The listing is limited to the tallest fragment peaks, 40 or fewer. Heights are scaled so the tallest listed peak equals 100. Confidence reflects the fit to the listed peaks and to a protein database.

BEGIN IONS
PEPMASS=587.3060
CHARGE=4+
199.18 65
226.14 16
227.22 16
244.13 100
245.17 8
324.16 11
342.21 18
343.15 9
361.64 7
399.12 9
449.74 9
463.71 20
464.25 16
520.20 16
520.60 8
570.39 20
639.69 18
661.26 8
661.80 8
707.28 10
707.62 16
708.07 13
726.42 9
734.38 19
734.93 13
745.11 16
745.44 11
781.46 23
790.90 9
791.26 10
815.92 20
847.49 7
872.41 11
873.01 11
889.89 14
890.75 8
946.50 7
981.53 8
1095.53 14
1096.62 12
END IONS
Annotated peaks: 199.18: a2; 226.14: y2-H2O; 244.13: y2; 639.69: y18³⁺; 707.62: y20³⁺; 734.38: b21³⁺; 745.44: y21³⁺; 781.46: y7; 847.49: b17²⁺; 889.89: y17²⁺; 981.53: y9
Suggested sequence: IIGFHGFAGNHVN(+0.98)SIGAYFVPK
P(correct): 0.60
Competing matches: IIGFHGFAGN(+0.98)HVNSIGAYFVPK (confidence 0.35)
Protein: Jacalin-related lectin 34 (JAL34, O04310) | Location: 375-396 | Organism: Arabidopsis thaliana

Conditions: In terms of species, the sample is from Arabidopsis thaliana. Conditions of this sample: material: seedlings (2-week-old); extract: anti-GFP immunoprecipitate. Digestion protease: trypsin. MS used: Orbitrap Fusion. Low-resolution MS/MS; allow 0.5 m/z on fragment masses.